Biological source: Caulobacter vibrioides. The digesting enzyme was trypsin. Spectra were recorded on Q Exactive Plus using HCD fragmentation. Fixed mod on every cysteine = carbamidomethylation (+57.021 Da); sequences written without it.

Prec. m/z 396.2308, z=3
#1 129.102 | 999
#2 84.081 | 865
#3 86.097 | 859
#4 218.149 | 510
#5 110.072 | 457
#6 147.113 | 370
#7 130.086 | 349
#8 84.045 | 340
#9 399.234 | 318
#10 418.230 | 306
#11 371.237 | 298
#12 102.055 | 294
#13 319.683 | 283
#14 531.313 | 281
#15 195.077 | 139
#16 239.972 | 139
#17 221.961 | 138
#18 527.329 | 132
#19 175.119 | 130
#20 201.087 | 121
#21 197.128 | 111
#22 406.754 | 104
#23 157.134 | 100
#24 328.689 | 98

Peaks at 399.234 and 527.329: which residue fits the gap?
The spacing comes out at 128.095. That corresponds to lysine (K), residue mass 128.095.

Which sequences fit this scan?
RLEKELAEAK
Confidence: 0.99

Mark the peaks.
y1 (147.113) | y2 (218.149) | y4 (418.230) | y5 (531.313) | b3 (399.234) | b4 (527.329) | b5(2+) (328.689) | y1-H2O (129.102) | y1-NH3 (130.086) | b5-H2O(2+) (319.683) | a3 (371.237) | int(AE) (201.087) | imm. E-H2O (84.045) | imm. K-NH3 (84.081) | imm. L/I (86.097) | imm. E (102.055)

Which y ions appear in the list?
y1, y2, y4 and y5.

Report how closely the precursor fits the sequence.
The computed m/z is 396.2312; the error is therefore -1.0 ppm.